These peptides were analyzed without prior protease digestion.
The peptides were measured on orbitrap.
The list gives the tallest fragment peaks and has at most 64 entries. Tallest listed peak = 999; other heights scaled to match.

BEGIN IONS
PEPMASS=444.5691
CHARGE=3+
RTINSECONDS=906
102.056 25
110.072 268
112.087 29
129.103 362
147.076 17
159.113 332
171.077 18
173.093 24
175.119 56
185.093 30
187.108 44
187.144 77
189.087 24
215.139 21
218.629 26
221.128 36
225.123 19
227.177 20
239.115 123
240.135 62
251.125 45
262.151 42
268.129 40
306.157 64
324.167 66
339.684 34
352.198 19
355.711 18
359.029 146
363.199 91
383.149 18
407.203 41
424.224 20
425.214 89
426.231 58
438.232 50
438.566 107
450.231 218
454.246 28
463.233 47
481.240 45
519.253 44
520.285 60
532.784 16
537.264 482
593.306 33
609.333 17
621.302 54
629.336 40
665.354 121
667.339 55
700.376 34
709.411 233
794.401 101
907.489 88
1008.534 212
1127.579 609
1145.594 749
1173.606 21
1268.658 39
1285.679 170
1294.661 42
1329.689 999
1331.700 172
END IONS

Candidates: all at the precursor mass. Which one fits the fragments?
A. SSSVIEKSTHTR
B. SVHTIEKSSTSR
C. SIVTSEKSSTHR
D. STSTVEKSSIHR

Choose B, SVHTIEKSSTSR. Series b and y, matched ions: 1 for A, 15 for B, 1 for C and 2 for D.

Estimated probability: 0.99
Annotated peaks: 175.119 is y(1) | 262.151 is y(2) | 363.199 is y(3) | 450.231 is y(4) | 537.264 is y(5) | 665.354 is y(6) | 794.401 is y(7) | 907.489 is y(8) | 454.246 is y(8)^2+ | 1008.534 is y(9) | 1145.594 is y(10) | 187.108 is b(2) | 324.167 is b(3) | 425.214 is b(4) | 667.339 is b(6) | 519.253 is y(5)-18 | 1127.579 is y(10)-18 | 306.157 is b(3)-18 | 407.203 is b(4)-18 | 520.285 is b(5)-18 | 159.113 is a(2) | 438.566 is prec-18^3+ | 1331.700 is prec | 171.077 is internal ST-18 | 187.144 is internal TI-28 | 189.087 is internal ST | 215.139 is internal TI | 239.115 is internal HT | 352.198 is internal HTI | 481.240 is internal HTIE | 102.056 is Imm-E | 110.072 is Imm-H | 112.087 is Imm-R-17